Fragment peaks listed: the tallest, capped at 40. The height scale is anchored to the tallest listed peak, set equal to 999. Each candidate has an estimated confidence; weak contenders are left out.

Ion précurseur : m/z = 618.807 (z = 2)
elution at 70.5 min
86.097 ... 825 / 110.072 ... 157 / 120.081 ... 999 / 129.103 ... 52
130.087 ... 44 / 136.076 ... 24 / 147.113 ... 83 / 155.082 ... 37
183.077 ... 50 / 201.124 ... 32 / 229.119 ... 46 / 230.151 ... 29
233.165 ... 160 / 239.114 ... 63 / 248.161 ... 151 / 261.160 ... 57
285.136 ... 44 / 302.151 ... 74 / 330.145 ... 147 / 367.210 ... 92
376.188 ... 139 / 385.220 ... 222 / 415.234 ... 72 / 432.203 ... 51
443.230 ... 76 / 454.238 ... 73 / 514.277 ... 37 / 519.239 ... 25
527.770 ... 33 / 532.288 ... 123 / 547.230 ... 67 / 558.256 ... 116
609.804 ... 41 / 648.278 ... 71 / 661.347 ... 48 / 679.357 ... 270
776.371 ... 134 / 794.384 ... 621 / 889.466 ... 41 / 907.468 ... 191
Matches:
1. [Gln->pyro-Glu]-QAFLDFFHTK (0.99)
Modifications: cyclisation to pyroglutamate on the N-terminus
Molecular formula: C61H81N13O15
Share of listed intensity explained: 98%
Cleavages seen: 8 of 9
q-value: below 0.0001
Taxon: Photorhabdus laumondii
Stretches of unproven order: Q1-A2
Peak annotations: imm L/I 86.097, imm H 110.072, imm F 120.081, y1-H2O 129.103, y1-NH3 130.087, y1 147.113, a2 155.082, b2 183.077, int(LD-CO) 201.124, int(LD) 229.119, y2-H2O 230.151, int(FL-CO) 233.165, int(HT) 239.114, y2 248.161, int(FL) 261.160, int(FH) 285.136, a3 302.151, b3 330.145, y3-H2O 367.210, int(FLD) 376.188, y3 385.220, a4 415.234, int(FFH) 432.203, b4 443.230, y7++ 454.238, y4-H2O 514.277, y8++ 527.770, y4 532.288, int(DFFH) 547.230, b5 558.256, precursor-H2O++ 609.804, y5-H2O 661.347, y5 679.357, y6-H2O 776.371, y6 794.384, y7-H2O 889.466, y7 907.468

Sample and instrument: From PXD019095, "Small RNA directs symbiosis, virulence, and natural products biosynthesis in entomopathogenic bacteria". The sample material stems from Photorhabdus laumondii. Digestion of the proteins employed trypsin. Spectrometer: Q Exactive.